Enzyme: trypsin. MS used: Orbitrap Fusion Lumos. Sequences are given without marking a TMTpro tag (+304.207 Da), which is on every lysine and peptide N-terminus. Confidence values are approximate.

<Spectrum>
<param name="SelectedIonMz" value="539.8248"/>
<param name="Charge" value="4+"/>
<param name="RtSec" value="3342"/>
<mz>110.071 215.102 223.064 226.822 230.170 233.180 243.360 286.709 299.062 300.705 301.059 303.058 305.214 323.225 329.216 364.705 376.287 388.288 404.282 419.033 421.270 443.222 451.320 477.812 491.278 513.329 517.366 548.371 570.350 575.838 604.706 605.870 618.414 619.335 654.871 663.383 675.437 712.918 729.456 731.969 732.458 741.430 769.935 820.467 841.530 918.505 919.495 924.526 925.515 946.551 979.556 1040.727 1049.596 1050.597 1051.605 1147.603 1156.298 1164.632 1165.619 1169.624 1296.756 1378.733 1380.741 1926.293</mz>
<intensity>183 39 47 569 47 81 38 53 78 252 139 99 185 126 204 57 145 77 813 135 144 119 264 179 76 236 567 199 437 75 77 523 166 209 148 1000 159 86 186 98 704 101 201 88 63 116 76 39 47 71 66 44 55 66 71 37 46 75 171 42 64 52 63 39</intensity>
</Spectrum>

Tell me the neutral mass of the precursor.
It is 2155.270 Da, since (m/z − 1.00728) × 4 gives that value.

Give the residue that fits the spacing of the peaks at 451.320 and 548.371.
Delta = 97.051; match: proline (P) (residue mass 97.053).

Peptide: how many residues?
The peptide has 15 residues.

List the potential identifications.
{"VLTGGVDANALHRPK": "99%"}

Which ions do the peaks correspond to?
imm. H at 110.071; int(VD) at 215.102; whole tag at 305.214; a1 at 376.287; b1 at 404.282; y4(2+) at 421.270; y1 at 451.320; y5(2+) at 477.812; y6(2+) at 513.329; b2 at 517.366; y2 at 548.371; y7(2+) at 570.350; y8(2+) at 605.870; b3 at 618.414; y9-NH3(2+) at 654.871; y9(2+) at 663.383; b4 at 675.437; y10(2+) at 712.918; b5 at 732.458; y11(2+) at 741.430; y12(2+) at 769.935; y13(2+) at 820.467; y4 at 841.530; b7 at 946.551